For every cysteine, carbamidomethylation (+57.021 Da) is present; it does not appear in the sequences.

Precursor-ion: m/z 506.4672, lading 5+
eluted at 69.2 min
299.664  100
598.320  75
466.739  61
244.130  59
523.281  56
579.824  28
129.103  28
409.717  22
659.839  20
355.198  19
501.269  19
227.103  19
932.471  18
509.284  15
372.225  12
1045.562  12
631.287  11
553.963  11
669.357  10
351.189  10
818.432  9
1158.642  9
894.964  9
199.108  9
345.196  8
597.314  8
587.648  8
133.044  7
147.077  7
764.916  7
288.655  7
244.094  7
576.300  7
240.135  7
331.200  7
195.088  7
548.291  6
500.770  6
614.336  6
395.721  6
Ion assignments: 147.08: y1 +Q; 244.13: y2 +P; 372.23: y3 +K; 501.27: y4 +E; 598.32: y5 +P; 299.66: y5^2; 669.36: y6 +A; 195.09: b2 +GH; 351.19: b3 +R; 576.30: b5 +PQ; 288.66: b5^2; 345.20: b6^2 +L; 818.43: b7 +E; 409.72: b7^2; 932.47: b8 +N; 466.74: b8^2; 1045.56: b9 +L; 523.28: b9^2; 1158.64: b10 +L; 579.82: b10^2; 659.84: b11^2 +C; 553.96: b14^3 +KVN; 894.96: b15^2 +E; 227.10: y2-NH3; 355.20: y3-NH3; 597.31: y11-NH3^2; 240.14: int. AAP; 244.09: int. EN; 133.04: immonium C(cam)
First choice: GHRPQLENLLCKVNEAAPEKPQ [near certain]
Modifications: only the fixed ones | Backbone bonds with an ion: 17 of 21 | Measured neutral mass: 2527.300 Da | Cleavage: one end was not made by the enzyme | Residues whose order the peaks leave open: G1-H2, P4-Q5, K12-N14

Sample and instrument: The proteins underwent Asp-N digestion. The instrument in this experiment was Orbitrap Exploris 480; ions were fragmented by HCD.